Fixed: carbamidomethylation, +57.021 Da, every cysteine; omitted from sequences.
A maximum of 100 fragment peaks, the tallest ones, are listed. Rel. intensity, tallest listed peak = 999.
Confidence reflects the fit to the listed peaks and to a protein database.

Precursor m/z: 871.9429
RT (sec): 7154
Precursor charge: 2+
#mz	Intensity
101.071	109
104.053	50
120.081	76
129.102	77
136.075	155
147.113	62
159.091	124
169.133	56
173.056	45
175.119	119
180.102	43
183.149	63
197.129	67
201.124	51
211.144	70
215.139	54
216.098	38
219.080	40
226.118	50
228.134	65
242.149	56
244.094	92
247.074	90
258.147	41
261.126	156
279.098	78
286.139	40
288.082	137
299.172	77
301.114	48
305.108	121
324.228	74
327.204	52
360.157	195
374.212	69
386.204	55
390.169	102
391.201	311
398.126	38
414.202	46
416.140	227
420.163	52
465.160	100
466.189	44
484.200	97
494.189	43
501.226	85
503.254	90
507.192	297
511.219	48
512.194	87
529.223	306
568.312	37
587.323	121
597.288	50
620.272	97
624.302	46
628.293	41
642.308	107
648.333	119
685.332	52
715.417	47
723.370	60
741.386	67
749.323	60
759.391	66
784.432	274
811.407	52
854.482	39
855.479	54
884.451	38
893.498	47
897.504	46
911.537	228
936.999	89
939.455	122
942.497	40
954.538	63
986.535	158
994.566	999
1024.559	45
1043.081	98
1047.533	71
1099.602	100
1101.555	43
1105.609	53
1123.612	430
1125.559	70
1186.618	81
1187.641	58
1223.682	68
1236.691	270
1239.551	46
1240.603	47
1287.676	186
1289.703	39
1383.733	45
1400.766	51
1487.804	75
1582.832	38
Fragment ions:
mz,ion
175.12,y(1) +R
374.21,y(3) +AQ
503.25,y(4) +E
784.43,y(7) +PAI
897.50,y(8) +L
994.57,y(9) +P
1123.61,y(10) +E
1236.69,y(11) +I
1383.73,y(12) +M[Oxidation]
247.07,b(2) +DM
360.16,b(3) +L
507.19,b(4) +M[Oxidation]
620.27,b(5) +I
749.32,b(6) +E
1105.61,y(10)-H2O
219.08,a(2)
390.17,internal M[Oxidation]IE
101.07,immonium Q
104.05,immonium M
Suggested sequence: DMLM[Oxidation]IEPLPAIEAQR (50%); alternatively DMLM[Oxidation]IEPLPALEAQR (50%)
These differ only by I and L, which have the same mass.

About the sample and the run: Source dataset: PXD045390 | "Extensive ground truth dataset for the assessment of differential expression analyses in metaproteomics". Digestion protease: trypsin. Fragment spectra were generated by HCD and measured on Orbitrap Exploris 480.